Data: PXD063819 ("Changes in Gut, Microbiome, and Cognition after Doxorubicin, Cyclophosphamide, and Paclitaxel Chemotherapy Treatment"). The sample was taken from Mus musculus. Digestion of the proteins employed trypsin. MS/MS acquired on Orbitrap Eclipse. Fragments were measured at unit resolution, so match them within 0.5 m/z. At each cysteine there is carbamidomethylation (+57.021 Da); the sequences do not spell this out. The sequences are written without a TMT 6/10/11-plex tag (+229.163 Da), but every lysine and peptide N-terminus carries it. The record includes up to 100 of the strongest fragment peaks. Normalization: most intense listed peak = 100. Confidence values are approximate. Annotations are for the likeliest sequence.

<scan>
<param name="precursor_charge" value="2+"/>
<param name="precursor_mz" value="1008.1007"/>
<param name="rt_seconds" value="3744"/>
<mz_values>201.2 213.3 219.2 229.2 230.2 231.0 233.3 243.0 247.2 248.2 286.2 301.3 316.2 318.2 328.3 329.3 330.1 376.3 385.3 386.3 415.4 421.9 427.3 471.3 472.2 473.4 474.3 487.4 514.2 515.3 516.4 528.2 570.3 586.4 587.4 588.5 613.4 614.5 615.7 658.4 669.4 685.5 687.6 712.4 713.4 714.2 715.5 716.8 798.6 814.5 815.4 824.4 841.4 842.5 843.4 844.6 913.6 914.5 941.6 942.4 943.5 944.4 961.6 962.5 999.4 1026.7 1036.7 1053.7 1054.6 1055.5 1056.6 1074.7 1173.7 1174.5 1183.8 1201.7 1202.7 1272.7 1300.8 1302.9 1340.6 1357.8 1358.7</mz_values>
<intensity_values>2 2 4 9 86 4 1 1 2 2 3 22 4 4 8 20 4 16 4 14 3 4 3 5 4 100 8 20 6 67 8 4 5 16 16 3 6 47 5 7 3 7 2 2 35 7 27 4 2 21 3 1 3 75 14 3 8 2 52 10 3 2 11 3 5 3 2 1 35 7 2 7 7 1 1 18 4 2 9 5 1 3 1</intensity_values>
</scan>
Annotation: 376.3 [y1], 473.4 [y2], 587.4 [y3], 658.4 [y4], 715.5 [y5], 814.5 [y6], 961.6 [y7], 1074.7 [y8], 1302.9 [y10], 329.3 [b1], 386.3 [b2], 515.3 [b3], 614.5 [b4], 713.4 [b5], 842.5 [b6], 941.6 [b7], 1054.6 [b8], 1201.7 [b9], 1300.8 [b10], 1357.8 [b11], 570.3 [y3-NH3], 824.4 [b6-H2O], 1036.7 [b8-H2O], 301.3 [a1], 487.4 [a3], 586.4 [a4], 685.5 [a5], 913.6 [a7], 1026.7 [a8], 474.3 [y2 13C], 516.4 [b3 13C], 588.5 [y3 13C], 815.4 [y6 13C], 843.4 [b6 13C], 942.4 [b7 13C], 962.5 [y7 13C], 1055.5 [b8 13C], 1202.7 [b9 13C], 1358.7 [b11 13C]
Sequence: VGEVVEVIFVGANPK
ID confidence: very strong, 99%
Molecular formula: C88[13C]8H157N19[15N]2O25
Monoisotopic mass: 2014.1869 Da
Matched intensity: 76%
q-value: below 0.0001
Source protein: Neutral ceramidase (Asah2, Q9JHE3)
Observed mass: 2014.187 Da